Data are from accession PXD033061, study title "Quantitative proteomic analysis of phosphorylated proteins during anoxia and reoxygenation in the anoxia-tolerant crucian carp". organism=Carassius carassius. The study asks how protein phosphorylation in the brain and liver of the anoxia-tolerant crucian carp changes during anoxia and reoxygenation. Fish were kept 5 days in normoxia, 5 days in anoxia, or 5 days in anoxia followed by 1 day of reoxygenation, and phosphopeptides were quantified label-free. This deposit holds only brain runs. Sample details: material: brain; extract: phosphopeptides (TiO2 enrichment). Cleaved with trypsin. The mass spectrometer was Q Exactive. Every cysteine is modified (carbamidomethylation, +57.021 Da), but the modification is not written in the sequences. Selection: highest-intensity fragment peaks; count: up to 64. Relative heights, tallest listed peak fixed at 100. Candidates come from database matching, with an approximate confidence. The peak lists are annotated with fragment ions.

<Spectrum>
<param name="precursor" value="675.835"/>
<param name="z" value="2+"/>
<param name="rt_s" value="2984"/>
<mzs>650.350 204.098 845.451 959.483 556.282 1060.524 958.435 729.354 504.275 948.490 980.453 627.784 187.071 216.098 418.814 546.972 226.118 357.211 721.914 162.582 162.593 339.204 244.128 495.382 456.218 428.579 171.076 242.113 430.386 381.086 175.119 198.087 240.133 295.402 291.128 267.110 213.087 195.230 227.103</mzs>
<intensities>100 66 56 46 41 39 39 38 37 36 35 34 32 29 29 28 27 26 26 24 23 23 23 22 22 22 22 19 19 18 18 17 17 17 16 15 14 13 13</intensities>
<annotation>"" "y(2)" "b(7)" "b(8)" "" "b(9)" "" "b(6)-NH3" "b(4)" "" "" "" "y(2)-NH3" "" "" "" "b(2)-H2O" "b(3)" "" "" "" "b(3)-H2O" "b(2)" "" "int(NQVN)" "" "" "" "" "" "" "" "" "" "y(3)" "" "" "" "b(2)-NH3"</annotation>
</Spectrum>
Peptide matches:
- DKLFNQVNTSAN (0.99)
Chemical formula: C57H91N17O21
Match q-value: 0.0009
Observed mass: 1349.655 Da
Residues whose order the peaks leave open: D1-K2, N5-V7, A11-N12